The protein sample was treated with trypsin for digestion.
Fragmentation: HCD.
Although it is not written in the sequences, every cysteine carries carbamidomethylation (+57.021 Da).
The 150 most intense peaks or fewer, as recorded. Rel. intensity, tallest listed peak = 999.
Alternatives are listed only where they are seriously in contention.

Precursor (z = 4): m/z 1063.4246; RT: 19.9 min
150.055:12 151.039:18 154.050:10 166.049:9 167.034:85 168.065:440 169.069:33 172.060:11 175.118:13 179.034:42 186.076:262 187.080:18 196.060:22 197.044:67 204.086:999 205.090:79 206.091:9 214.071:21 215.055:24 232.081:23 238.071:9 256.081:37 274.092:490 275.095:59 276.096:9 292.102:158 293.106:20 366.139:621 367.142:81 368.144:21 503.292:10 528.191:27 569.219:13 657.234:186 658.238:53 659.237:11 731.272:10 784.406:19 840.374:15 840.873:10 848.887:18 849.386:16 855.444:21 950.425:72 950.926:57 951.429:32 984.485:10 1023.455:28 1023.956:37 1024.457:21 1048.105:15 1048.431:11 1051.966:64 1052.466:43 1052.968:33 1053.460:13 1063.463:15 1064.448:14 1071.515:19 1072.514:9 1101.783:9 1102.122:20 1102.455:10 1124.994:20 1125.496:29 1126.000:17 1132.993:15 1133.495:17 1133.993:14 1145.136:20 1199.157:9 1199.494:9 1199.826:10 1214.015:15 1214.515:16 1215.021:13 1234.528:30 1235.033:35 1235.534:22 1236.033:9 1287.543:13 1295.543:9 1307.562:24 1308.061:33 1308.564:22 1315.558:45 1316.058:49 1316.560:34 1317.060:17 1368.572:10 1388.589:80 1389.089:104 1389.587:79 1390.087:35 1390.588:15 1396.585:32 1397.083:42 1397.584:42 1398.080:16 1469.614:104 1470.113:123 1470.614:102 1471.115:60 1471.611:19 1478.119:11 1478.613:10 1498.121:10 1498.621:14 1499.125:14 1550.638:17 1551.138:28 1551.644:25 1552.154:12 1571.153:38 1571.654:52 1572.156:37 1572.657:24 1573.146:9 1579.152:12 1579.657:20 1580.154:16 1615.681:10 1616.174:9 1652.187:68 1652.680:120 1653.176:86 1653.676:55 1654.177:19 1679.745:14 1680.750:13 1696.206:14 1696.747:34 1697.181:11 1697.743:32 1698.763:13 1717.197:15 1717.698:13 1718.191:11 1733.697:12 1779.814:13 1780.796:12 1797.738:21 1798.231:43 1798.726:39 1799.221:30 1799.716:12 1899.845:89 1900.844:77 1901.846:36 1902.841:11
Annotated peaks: 175.118 -> y1, 855.444 -> y8, 984.485 -> y9, 1071.515 -> y10, 168.065 -> ox HexNAc-2H2O, 186.076 -> ox HexNAc-H2O, 204.086 -> ox HexNAc, 274.092 -> ox NeuAc-H2O, 292.102 -> ox NeuAc, 366.139 -> ox HexHexNAc, 528.191 -> ox Hex2HexNAc, 657.234 -> ox HexHexNAcNeuAc, 848.887 -> Y0^2, 950.425 -> Y1^2, 1023.455 -> Y1+Fuc^2, 1051.966 -> Y2^2, 1124.994 -> Y2+Fuc^2, 1132.993 -> Y3^2, 1214.015 -> Y4^2, 1696.747 -> Y0, 1899.845 -> Y1, 169.069 -> ox HexNAc-2H2O isotope, 187.080 -> ox HexNAc-H2O isotope, 205.090 -> ox HexNAc isotope, 206.091 -> ox HexNAc 2nd isotope, 275.095 -> ox NeuAc-H2O isotope, 276.096 -> ox NeuAc-H2O 2nd isotope, 293.106 -> ox NeuAc isotope, 367.142 -> ox HexHexNAc isotope, 368.144 -> ox HexHexNAc 2nd isotope, 658.238 -> ox HexHexNAcNeuAc isotope, 659.237 -> ox HexHexNAcNeuAc 2nd isotope, 849.386 -> Y0^2 isotope, 950.926 -> Y1^2 isotope, 951.429 -> Y1^2 2nd isotope, 1023.956 -> Y1+Fuc^2 isotope, 1024.457 -> Y1+Fuc^2 2nd isotope, 1052.466 -> Y2^2 isotope, 1052.968 -> Y2^2 2nd isotope, 1072.514 -> y10 isotope, 1125.496 -> Y2+Fuc^2 isotope, 1126.000 -> Y2+Fuc^2 2nd isotope, 1133.495 -> Y3^2 isotope, 1133.993 -> Y3^2 2nd isotope, 1214.515 -> Y4^2 isotope, 1215.021 -> Y4^2 2nd isotope, 1697.743 -> Y0 isotope, 1900.844 -> Y1 isotope, 1901.846 -> Y1 2nd isotope, 1902.841 -> Y1 3rd isotope
Leading candidate: GYYN[Glycan:HexNAc5Hex5Fuc1NeuAc2]QSEGGSHTIQR
Est. probability: 0.90
PTMs: an N-glycan of composition HexNAc5Hex5Fuc1NeuAc2 on N4
Elemental formula: C169H264N30O96
Mass error: -0.1 ppm
Matched intensity: 61%
Bond coverage: 4 of 14
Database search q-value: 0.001
Stretches of unproven order: G1-Q5, G8-Q14